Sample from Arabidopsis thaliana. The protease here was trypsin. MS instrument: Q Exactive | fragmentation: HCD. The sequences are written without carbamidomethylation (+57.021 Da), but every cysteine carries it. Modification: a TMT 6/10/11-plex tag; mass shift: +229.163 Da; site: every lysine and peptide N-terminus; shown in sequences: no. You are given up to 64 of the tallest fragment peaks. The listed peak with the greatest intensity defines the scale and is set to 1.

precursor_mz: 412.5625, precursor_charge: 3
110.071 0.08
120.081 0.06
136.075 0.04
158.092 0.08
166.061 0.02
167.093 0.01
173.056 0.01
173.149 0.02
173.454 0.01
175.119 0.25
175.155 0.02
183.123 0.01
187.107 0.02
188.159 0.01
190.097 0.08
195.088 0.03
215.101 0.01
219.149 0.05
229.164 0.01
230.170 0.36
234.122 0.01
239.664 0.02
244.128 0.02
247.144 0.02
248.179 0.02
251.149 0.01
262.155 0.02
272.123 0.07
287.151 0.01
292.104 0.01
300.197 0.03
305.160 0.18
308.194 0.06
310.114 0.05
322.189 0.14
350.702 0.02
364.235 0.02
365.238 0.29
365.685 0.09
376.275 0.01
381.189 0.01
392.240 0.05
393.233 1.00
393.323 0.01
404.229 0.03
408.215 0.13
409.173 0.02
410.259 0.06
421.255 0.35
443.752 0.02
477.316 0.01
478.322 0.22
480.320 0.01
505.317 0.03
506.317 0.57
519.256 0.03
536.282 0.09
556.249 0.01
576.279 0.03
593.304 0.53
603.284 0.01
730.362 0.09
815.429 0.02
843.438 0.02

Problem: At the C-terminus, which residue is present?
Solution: R = arginine.

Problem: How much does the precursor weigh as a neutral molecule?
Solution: The m/z less the proton mass (1.00728), all multiplied by 3, is 1234.666 Da.

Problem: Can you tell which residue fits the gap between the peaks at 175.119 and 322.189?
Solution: Between the peaks lies a gap of 147.070, matching phenylalanine (F), for which the residue mass is 147.068.

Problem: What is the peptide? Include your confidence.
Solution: YIHGDVFR 0.99

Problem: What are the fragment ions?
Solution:
175.119  y1 +R
322.189  y2 +F
421.255  y3 +V
536.282  y4 +D
593.304  y5 +G
730.362  y6 +H
365.685  y6^2+
843.438  y7 +I
393.233  b1 +Y
506.317  b2 +I
350.702  b4^2+ +HG
815.429  b5 +D
408.215  b5^2+
158.092  y1-NH3
305.160  y2-NH3
404.229  y3-NH3
519.256  y4-NH3
576.279  y5-NH3
365.238  a1
478.322  a2
167.093  HG-CO internal
173.056  GD internal
187.107  DV-CO internal
195.088  HG internal
215.101  DV internal
219.149  VF-CO internal
247.144  VF internal
251.149  IH internal
272.123  GDV internal
310.114  HGD internal
110.071  Imm-H
120.081  Imm-F
136.075  Imm-Y
230.170  cleaved tag

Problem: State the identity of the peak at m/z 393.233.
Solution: The ion b1 accounts for m/z 393.233: the first residue (Y), charge 1+.

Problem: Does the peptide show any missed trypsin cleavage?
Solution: Count: 0.